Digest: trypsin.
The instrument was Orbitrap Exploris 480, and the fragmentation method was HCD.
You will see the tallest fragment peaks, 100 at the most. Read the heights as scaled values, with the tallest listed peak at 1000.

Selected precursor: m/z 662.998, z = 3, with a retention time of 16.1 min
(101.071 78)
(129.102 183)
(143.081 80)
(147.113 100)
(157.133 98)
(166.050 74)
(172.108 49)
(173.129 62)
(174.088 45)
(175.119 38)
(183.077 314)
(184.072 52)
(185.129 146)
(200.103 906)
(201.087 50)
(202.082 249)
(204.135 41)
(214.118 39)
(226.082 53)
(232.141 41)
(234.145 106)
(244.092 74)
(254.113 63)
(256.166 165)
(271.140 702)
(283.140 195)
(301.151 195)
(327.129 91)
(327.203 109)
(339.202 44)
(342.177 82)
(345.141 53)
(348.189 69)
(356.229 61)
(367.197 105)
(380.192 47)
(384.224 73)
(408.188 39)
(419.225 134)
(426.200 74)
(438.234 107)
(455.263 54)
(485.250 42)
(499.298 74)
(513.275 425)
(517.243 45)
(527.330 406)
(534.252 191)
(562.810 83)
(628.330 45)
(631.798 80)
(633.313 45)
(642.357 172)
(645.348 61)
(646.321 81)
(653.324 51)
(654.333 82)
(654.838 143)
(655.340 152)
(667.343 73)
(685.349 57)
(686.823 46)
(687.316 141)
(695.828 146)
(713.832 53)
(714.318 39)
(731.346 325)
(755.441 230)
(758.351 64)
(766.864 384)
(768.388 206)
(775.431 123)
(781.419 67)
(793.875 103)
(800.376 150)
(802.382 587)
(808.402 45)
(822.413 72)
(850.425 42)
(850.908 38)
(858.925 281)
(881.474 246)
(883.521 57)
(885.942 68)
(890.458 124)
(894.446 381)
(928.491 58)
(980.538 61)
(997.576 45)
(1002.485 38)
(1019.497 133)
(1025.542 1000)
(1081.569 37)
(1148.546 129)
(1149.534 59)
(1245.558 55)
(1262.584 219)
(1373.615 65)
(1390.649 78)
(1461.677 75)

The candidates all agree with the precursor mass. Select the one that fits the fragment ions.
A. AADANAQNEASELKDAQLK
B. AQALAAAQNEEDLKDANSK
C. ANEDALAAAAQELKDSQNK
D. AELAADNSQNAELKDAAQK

Candidate B, AQALAAAQNEEDLKDANSK. b and y ion matches: 3 for A, 23 for B, 1 for C and 2 for D.

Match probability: 99%
Interpreted peaks: 200.103 b2, 271.140 b3, 802.382 y15^2, 766.864 y14^2, 894.446 y17^2, 731.346 y13^2, 183.077 b2-NH3, 858.925 y16^2, 202.082 int. NS, 1262.584 y11, 534.252 y5, 129.102 y1-H2O, 256.166 int. ALA, 185.129 int. AL, 695.828 y12^2, 687.316 y12-NH3^2, 419.225 y4, 1019.497 y9, 1148.546 y10, 890.458 y8, 775.431 y7, 327.203 int. ALAA, 438.234 b5-NH3, 234.145 y2, 367.197 b4-NH3, 793.875 y15-NH3^2, 147.113 y1, 157.133 int. AL-CO, 342.177 int. AAAQ, 143.081 int. AA, 631.798 y11^2, 101.071 Imm-Q, 1390.649 y12, 1461.677 y13, 384.224 b4, 822.413 b9-NH3, 348.189 y3, 1373.615 y12-NH3, 758.351 y14-NH3^2, 254.113 b3-NH3, 356.229 a4, 1245.558 y11-NH3, 455.263 b5, 184.072 int. NS-H2O, 172.108 a2, 686.823 y12-H2O^2, 174.088 int. NS-CO, 214.118 int. AAA
Apparently also in the isolation window: ENTVITTQYQK, charge 2, m/z 662.84; its peaks: 244.092 b2, 345.141 b3, 667.343 y5, 768.388 y6, 881.474 y7, 980.538 y8